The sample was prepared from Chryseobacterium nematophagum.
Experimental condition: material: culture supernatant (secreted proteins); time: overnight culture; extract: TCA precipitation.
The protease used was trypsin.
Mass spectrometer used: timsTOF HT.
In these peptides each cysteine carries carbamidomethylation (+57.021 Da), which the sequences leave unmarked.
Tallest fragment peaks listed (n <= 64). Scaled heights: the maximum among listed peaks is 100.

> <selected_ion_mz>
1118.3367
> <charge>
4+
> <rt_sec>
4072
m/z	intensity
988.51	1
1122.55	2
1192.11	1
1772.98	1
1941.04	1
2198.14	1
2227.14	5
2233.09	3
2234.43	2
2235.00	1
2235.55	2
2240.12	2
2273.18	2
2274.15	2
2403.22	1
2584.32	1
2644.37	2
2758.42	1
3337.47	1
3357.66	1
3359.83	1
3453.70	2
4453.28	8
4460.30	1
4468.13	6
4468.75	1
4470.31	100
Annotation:
1772.98	y15
2274.15	y20
2403.22	y21 +E
2644.37	y23 +LQ
2758.42	y24 +N
1192.11	b22^2
4470.31	parent
Leading candidate: NINKGQMVKPFEAAALNLQEGEISDPIESEFGYHIIQLVK
Confidence in the match: 60%
Runners-up: none found